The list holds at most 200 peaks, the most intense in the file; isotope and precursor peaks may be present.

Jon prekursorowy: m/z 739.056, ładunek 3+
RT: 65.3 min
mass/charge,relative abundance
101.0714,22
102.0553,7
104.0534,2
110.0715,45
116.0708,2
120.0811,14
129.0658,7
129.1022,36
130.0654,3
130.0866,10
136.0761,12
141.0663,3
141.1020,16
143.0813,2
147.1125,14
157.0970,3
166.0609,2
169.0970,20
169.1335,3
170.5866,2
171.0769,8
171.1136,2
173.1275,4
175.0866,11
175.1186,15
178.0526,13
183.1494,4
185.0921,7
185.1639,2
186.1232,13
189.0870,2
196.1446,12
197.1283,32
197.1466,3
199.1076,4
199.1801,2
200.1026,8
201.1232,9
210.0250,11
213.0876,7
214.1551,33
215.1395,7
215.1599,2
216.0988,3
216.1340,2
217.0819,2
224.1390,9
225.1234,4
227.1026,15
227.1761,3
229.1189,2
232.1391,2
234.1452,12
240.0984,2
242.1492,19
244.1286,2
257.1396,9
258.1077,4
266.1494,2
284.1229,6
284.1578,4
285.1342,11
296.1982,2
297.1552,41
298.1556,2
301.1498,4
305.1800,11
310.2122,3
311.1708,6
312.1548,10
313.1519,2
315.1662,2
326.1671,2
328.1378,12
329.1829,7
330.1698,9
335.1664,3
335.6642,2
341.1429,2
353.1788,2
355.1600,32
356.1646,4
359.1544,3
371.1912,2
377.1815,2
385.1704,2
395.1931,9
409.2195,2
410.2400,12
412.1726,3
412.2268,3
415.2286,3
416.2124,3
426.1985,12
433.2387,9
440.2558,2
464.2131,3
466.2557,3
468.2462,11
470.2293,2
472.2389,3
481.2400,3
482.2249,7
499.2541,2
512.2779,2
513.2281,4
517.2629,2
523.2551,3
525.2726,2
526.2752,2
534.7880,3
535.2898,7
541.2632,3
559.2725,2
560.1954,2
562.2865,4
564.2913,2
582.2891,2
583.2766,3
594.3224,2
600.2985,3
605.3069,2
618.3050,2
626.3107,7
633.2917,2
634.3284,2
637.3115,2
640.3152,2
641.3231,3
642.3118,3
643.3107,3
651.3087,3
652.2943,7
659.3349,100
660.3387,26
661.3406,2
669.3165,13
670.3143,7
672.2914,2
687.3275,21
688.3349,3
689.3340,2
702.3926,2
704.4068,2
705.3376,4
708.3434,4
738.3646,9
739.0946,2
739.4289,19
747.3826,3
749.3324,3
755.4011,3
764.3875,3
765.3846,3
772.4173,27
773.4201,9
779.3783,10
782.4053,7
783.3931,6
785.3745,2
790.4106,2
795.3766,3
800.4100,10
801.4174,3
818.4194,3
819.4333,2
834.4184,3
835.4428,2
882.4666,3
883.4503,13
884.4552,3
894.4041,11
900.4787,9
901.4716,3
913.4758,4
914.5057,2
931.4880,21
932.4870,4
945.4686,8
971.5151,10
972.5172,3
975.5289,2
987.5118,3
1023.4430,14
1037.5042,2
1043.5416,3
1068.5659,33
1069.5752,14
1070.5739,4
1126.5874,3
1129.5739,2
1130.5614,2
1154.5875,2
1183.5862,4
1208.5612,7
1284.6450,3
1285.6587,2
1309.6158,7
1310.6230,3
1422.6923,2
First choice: QLSTSTSILTDPAQLPEQASK [99%]
Modifications: none | Elemental formula: C94H159N25O36 | Calculated monoisotopic mass: 2214.1380 Da | Intensity explained: 50% | Source protein: MLX-interacting protein (MLXIP, Q9HAP2) | Protein positions: 887-907 | Species: Homo sapiens | Neutral mass: 2214.146 Da
Fragment matches: [(147.1125, "y1"), (234.1452, "y2"), (305.1800, "y3"), (433.2387, "y4"), (562.2865, "y5"), (659.3349, "y6"), (330.1698, "y6 2+"), (772.4173, "y7"), (900.4787, "y8"), (971.5151, "y9"), (1068.5659, "y10"), (534.7880, "y10 2+"), (1183.5862, "y11"), (1284.6450, "y12"), (987.5118, "y19 2+"), (242.1492, "b2"), (329.1829, "b3"), (517.2629, "b5"), (618.3050, "b6"), (705.3376, "b7"), (818.4194, "b8"), (129.1022, "y1-H2O"), (130.0866, "y1-NH3"), (216.1340, "y2-H2O"), (415.2286, "y4-H2O"), (416.2124, "y4-NH3"), (641.3231, "y6-H2O"), (642.3118, "y6-NH3"), (755.4011, "y7-NH3"), (882.4666, "y8-H2O"), (883.4503, "y8-NH3"), (526.2752, "y10-NH3 2+"), (747.3826, "y14-NH3 2+"), (790.4106, "y15-H2O 2+"), (224.1390, "b2-H2O"), (225.1234, "b2-NH3"), (311.1708, "b3-H2O"), (312.1548, "b3-NH3"), (499.2541, "b5-H2O"), (600.2985, "b6-H2O"), (687.3275, "b7-H2O"), (800.4100, "b8-H2O"), (1129.5739, "b11-H2O"), (1130.5614, "b11-NH3"), (101.0714, "a1"), (214.1551, "a2"), (284.1229, "int DPA"), (297.1552, "int PAQ"), (355.1600, "int PEQ"), (385.1704, "int TDPA"), (410.2400, "int PAQL"), (426.1985, "int PEQA"), (468.2462, "int QLPE"), (513.2281, "int PEQAS"), (102.0553, "imm E"), (215.1599, "a2 13C"), (298.1556, "int PAQ 13C"), (356.1646, "int PEQ 13C"), (660.3387, "y6 13C"), (661.3406, "y6 13C2"), (688.3349, "b7-H2O 13C"), (689.3340, "b7-H2O 13C2"), (773.4201, "y7 13C"), (801.4174, "b8-H2O 13C"), (884.4552, "y8-NH3 13C"), (972.5172, "y9 13C"), (1069.5752, "y10 13C"), (1070.5739, "y10 13C2"), (1285.6587, "y12 13C")]

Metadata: The sample was sourced from Homo sapiens. Sample conditions: material: colon tissue; method: LC-MS/MS, Q Exactive HF. The peptides come from proteins digested with trypsin. Ion dissociation was performed by HCD.